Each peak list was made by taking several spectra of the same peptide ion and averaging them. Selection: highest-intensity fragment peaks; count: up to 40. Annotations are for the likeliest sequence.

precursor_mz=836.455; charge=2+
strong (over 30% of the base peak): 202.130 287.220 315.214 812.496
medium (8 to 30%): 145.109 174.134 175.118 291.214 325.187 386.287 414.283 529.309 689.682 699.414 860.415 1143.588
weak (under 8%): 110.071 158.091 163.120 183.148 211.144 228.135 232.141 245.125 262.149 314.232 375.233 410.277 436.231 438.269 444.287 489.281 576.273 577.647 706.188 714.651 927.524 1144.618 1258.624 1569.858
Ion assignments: y1+ +R (175.118) | y2+ +S (262.149) | y3+ +I (375.233) | y4+ +N (489.281) | y6+ +PL (699.414) | y7+ +L (812.496) | y8+ +D (927.524) | y10+ +SE (1143.588) | y11+ +D (1258.624) | b1+ +[iTRAQ4plex]-G (202.130) | b2+ +I (315.214) | b3+ +V (414.283) | b4+ +D (529.309) | b7+ +SED (860.415) | y1-NH3+ (158.091) | y2-NH3+ (245.125) | a1+ (174.134) | a2+ (287.220) | a3+ (386.287) | int. LP-CO (183.148) | int. LP (211.144) | int. LN (228.135) | int. PLN (325.187) | int. LPLN (438.269) | cleaved tag (145.109)
Proposed peptide: [iTRAQ4plex]-GIVDSEDLPLNISR (high)
Modified residues: an iTRAQ 4-plex tag on the N-terminus
Residues whose order the peaks leave open: S5-E6, P9-L10

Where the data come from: The biological material was derived from Arabidopsis thaliana. The peptide ions were fragmented by HCD.